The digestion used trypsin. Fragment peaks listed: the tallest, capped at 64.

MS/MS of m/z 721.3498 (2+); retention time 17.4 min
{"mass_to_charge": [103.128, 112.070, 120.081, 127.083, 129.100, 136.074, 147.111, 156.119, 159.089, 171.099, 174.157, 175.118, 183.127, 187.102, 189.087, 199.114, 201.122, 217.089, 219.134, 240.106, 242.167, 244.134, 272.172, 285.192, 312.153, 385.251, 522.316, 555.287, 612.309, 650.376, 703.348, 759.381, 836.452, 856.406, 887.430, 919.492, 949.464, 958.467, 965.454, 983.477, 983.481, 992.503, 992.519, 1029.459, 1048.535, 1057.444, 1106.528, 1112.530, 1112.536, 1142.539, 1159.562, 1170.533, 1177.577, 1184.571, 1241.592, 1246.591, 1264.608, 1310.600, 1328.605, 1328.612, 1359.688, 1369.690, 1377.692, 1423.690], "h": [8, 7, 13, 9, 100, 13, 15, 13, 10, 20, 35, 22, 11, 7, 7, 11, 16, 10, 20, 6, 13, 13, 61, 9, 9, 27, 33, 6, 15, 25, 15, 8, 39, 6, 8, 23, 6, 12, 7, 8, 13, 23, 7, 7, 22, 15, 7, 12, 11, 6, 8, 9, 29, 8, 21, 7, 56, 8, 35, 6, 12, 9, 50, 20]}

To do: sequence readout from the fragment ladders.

For precursor m/z 721.3498 and charge 2+: neutral mass 1440.685 Da.

The y series is read from the C-terminus and starts from water plus a proton (19.018):
y1 175.118: +156.100 = R
y2 272.172: +97.054 = P
y3 385.251: +113.079 = L/I
y4 522.316: +137.065 = H
y5 650.376: +128.060 = Q
y6 836.452: +186.076 = W
y7 983.481: +147.029 = M(+15.99)
y8 1112.530: +129.049 = E
y9 1241.592: +129.062 = E
y10 1328.605: +87.013 = S
From the last y ion up to MH+: 113.09 = L/I

Starting from a proton (1.007), the b series reads from the N-terminus:
b2 201.122: +200.115 = a gap that fits L/I + S, or T + V (order open)
b 1057.444: +856.322 = a stretch that the mass alone does not identify
b 1170.533: +113.089 = L/I
Delta mass, final b ion to full peptide (MH+ minus water): 253.15 = a gap that fits P + R (order open)

Calculated mass 1440.682 Da; matched peptide ISEEM[+15.9949]WQHLPR. Telling L from I takes more than these masses.

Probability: 99%
Ions assigned:
272.172 → y2
1264.608 → y10-CH4SO
836.452 → y6
1328.605 → y10
522.316 → y4
1177.577 → y9-CH4SO
385.251 → y3
650.376 → y5
919.492 → y7-CH4SO
1048.535 → y8-CH4SO
175.118 → y1
1241.592 → y9
201.122 → b2
1057.444 → b8
983.481 → y7
1112.530 → y8
312.153 → b3-H2O
1170.533 → b9
1310.600 → y10-H2O
1106.528 → b9-CH4SO